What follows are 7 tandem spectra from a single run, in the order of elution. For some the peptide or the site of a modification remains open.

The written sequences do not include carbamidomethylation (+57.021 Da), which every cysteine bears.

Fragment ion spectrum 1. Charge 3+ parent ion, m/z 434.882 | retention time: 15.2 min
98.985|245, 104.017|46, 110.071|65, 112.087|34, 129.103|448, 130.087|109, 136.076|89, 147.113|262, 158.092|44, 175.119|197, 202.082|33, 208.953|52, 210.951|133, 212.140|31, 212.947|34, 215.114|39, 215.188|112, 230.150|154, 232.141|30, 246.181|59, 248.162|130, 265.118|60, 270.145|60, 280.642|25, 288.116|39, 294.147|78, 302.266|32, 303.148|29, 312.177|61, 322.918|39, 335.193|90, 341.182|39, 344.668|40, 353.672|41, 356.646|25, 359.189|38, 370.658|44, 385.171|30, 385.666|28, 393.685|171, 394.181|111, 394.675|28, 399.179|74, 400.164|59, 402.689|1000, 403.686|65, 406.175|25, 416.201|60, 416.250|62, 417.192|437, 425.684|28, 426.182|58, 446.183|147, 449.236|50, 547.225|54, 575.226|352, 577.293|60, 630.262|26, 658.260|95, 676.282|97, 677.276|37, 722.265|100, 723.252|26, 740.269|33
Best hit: unknown
Precursor neutral mass: 1301.624 Da

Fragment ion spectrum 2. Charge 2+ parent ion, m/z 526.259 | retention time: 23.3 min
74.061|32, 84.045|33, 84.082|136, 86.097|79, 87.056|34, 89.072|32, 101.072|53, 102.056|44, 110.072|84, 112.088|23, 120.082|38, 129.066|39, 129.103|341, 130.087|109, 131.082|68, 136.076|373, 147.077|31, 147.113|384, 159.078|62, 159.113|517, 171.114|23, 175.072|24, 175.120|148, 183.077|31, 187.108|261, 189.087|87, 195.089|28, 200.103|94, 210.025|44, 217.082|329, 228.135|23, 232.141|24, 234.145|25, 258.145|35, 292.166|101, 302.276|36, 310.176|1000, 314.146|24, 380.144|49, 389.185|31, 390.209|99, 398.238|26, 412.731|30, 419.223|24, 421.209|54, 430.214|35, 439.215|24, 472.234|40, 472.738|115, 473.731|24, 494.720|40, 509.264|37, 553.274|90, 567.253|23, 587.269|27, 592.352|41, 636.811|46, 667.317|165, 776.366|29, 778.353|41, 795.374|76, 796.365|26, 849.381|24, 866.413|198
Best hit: not identified
Precursor neutral mass: 1050.503 Da

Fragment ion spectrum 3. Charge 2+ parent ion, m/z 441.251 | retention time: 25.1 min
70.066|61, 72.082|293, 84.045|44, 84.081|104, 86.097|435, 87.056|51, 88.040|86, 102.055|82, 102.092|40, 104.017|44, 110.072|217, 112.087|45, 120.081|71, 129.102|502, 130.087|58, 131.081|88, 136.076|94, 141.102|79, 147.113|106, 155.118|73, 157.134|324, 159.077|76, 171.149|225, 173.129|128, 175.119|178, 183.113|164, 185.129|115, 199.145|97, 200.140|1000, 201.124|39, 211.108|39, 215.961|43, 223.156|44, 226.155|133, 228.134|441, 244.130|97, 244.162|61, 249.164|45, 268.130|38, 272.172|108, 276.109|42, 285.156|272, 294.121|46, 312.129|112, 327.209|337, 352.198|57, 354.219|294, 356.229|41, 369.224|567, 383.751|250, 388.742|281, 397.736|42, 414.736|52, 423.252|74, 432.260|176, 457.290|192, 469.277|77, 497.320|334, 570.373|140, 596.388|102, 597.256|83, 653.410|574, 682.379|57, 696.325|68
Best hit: no reliable match
Precursor neutral mass: 880.487 Da

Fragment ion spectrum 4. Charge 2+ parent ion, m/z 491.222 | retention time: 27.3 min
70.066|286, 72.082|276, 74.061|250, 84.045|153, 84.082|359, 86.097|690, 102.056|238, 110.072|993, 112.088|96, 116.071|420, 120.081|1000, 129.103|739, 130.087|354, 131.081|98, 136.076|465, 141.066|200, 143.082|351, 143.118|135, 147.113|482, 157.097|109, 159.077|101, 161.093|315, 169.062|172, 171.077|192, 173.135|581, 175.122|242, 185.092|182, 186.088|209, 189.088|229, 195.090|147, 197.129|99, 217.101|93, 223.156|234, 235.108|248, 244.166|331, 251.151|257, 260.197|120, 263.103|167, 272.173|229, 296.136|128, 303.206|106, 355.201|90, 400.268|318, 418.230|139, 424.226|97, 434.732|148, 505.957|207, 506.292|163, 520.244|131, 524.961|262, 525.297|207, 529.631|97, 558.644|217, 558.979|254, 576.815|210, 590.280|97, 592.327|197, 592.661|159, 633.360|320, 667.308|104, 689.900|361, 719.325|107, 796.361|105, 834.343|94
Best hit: ANEFM(ox)EPK
Assignment confidence: fair, 80%
Precursor neutral mass: 980.429 Da
Identified fragments: 147.113 y1; 244.166 y2; 520.244 y4; 667.308 y5; 796.361 y6; 186.088 b2; 129.103 y1-H2O; 130.087 y1-NH3; 355.201 y3-H2O; 169.062 b2-NH3; 70.066 imm(P); 84.045 imm(E-H2O); 84.082 imm(K-NH3); 102.056 imm(E); 120.081 imm(F)

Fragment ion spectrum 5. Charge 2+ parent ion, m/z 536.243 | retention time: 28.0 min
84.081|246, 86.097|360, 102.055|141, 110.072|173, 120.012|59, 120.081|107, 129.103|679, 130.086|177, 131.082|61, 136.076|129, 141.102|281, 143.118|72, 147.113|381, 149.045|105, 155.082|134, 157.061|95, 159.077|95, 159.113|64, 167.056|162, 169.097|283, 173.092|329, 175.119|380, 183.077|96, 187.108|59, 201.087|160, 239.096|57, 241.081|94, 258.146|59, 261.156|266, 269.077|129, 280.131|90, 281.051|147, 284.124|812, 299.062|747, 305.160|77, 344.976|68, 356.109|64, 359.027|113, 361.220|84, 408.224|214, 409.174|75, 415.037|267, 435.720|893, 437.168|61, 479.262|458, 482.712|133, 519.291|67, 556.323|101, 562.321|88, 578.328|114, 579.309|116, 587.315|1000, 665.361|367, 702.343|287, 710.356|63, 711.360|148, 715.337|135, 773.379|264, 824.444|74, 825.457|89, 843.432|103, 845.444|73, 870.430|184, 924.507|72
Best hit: TGSYNLCEK
Assignment confidence: tentative, 45%
Precursor neutral mass: 1070.471 Da
Identified fragments: 147.113 y1; 159.077 b2; 409.174 b4; 129.103 y1-H2O; 130.086 y1-NH3; 258.146 y2-H2O; 131.082 a2; 84.081 imm(K-NH3); 86.097 imm(L/I); 102.055 imm(E); 136.076 imm(Y)
Apparently also in the isolation window: EAPADPESVR (2+, m/z 535.76): 175.119 y1; 201.087 b2; 361.220 y3; 587.315 y5; 702.343 y6; 773.379 y7; 870.430 y8

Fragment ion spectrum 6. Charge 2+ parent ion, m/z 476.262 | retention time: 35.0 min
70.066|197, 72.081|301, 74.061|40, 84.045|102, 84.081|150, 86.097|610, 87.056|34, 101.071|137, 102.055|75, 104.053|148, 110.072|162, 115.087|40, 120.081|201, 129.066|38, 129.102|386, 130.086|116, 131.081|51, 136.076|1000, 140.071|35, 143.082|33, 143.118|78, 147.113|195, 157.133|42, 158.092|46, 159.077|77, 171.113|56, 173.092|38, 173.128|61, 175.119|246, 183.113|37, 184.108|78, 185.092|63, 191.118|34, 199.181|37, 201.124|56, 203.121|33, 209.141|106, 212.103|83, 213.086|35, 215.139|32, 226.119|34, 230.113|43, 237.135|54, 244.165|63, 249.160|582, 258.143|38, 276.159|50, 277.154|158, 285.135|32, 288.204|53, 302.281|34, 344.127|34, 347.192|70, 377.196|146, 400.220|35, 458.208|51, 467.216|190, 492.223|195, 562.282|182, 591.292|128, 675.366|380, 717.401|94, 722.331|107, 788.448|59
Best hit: YLLSQAEK
Assignment confidence: good, 95%
Matched intensity: 55%
Precursor neutral mass: 950.509 Da
Identified fragments: 147.113 y1; 347.192 y3; 562.282 y5; 675.366 y6; 788.448 y7; 277.154 b2; 129.102 y1-H2O; 130.086 y1-NH3; 258.143 y2-H2O; 249.160 a2; 173.128 int LS-CO; 183.113 int LS-H2O; 201.124 int LS; 400.220 int LSQA; 84.045 imm(E-H2O); 84.081 imm(K-NH3); 86.097 imm(L/I); 101.071 imm(Q); 102.055 imm(E); 136.076 imm(Y)

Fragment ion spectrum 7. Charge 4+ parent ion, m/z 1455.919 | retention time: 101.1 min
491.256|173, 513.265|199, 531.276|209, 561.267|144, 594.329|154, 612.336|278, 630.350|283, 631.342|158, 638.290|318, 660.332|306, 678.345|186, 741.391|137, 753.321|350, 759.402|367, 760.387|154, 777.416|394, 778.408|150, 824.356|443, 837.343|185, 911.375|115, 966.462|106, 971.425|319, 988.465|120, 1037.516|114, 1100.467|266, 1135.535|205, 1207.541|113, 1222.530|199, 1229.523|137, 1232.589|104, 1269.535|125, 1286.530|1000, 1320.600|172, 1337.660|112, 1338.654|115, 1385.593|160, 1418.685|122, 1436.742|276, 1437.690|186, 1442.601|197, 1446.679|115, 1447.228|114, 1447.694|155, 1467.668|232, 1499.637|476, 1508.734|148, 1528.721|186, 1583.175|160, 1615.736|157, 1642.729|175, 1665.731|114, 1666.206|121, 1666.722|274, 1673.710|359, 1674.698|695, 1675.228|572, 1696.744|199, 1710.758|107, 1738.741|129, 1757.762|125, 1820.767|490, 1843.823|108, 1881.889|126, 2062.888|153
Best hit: no peptide assigned
Precursor neutral mass: 5819.647 Da

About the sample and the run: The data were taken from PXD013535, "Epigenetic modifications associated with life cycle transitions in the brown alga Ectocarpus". The biological material was derived from Ectocarpus siliculosus. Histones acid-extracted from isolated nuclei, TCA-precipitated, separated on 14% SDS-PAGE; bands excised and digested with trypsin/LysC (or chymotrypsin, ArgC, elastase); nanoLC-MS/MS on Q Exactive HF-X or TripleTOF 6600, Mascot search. Recorded for this sample: strain: Ec32; material: histones from isolated nuclei; extract: acid-extracted histones, SDS-PAGE gel band, protease digest. Proteins were proteolysed with trypsin. Mass spectrometer Q Exactive HF-X, fragmentation HCD.